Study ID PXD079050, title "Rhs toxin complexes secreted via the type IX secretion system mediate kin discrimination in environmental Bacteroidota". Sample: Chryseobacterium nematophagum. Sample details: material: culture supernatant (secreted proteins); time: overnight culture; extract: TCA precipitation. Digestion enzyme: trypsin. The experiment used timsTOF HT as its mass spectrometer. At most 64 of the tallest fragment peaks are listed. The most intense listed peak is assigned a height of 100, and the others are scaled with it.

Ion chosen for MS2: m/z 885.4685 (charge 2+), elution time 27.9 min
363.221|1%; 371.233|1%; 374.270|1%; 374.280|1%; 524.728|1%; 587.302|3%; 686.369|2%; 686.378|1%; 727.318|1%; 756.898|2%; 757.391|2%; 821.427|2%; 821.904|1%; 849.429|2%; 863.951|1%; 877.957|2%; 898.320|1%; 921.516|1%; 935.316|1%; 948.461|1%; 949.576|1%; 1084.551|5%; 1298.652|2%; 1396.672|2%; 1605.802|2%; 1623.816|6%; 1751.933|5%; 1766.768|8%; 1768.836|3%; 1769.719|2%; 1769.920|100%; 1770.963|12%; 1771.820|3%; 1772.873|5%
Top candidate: KELTDVYETTTDKVK (confidence 0.99)
Theoretical neutral mass: 1768.9095 Da; Precursor mass error: +7.3 ppm; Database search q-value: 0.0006; Protein's organism: Chryseobacterium nematophagum; Observed mass: 1768.922 Da; Order not fixed by the main ion series: E8-D12, K13-V14
Assignments:
371.233: b3
374.280: y3
587.302: b5
686.369: b6
756.898: y13(2+)
821.427: y14(2+)
849.429: b7
1084.551: y9
1298.652: y11
1396.672: b12
1605.802: b14-H2O
1623.816: b14
1769.920: precursor